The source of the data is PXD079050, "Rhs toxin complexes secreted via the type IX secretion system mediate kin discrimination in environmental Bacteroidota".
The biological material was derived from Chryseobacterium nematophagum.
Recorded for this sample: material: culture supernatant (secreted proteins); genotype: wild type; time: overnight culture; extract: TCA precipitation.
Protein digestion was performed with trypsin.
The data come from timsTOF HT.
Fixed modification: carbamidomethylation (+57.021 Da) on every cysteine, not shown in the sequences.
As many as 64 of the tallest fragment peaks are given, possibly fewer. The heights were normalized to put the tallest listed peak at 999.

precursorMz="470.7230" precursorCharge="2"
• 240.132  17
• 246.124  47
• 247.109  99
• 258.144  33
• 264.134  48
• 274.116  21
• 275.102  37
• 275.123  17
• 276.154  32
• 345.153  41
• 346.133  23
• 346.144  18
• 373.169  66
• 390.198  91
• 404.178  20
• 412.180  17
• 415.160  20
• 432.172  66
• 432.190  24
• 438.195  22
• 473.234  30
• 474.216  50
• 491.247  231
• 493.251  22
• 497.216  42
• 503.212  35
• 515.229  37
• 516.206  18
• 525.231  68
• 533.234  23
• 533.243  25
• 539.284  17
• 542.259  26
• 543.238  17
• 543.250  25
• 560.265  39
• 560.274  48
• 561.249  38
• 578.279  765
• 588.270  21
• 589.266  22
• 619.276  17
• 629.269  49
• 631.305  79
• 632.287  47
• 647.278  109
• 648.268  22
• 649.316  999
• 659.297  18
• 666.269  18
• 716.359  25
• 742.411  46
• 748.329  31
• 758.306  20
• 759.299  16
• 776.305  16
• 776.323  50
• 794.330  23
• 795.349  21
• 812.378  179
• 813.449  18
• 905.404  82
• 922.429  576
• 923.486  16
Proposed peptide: QYASTNEK
How sure: 0.99
Mods: none | Formula: C39H61N11O16 | Error: +1.8 ppm | Explained intensity: 67% | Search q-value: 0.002 | Source protein: DUF4377 domain-containing protein (D1632_09285, A0A3M7LDV6) | Precursor neutral mass: 939.431 Da | Cleavage: one end was not made by the enzyme | Stretches of unproven order: none
Peaks accounted for:
• 240.132  17 none
• 246.124  47 y4^2+
• 247.109  99 none
• 258.144  33 y2-H2O
• 264.134  48 a2
• 274.116  21 b2-H2O
• 275.102  37 b2-NH3
• 275.123  17 none
• 276.154  32 y2
• 345.153  41 b3-H2O
• 346.133  23 none
• 346.144  18 b3-NH3
• 373.169  66 y3-NH3
• 390.198  91 y3
• 404.178  20 none
• 412.180  17 none
• 415.160  20 none
• 432.172  66 int. STNE
• 432.190  24 b4-H2O
• 438.195  22 none
• 473.234  30 y4-H2O
• 474.216  50 y4-NH3
• 491.247  231 y4
• 493.251  22 none
• 497.216  42 none
• 503.212  35 none
• 515.229  37 none
• 516.206  18 none
• 525.231  68 none
• 533.234  23 b5-H2O
• 533.243  25 none
• 539.284  17 none
• 542.259  26 none
• 543.238  17 none
• 543.250  25 none
• 560.265  39 y5-H2O
• 560.274  48 none
• 561.249  38 y5-NH3
• 578.279  765 y5
• 588.270  21 none
• 589.266  22 none
• 619.276  17 none
• 629.269  49 none
• 631.305  79 y6-H2O
• 632.287  47 y6-NH3
• 647.278  109 b6-H2O
• 648.268  22 b6-NH3
• 649.316  999 y6
• 659.297  18 none
• 666.269  18 none
• 716.359  25 none
• 742.411  46 none
• 748.329  31 none
• 758.306  20 none
• 759.299  16 none
• 776.305  16 none
• 776.323  50 b7-H2O
• 794.330  23 b7
• 795.349  21 y7-NH3
• 812.378  179 y7
• 813.449  18 none
• 905.404  82 none
• 922.429  576 none
• 923.486  16 none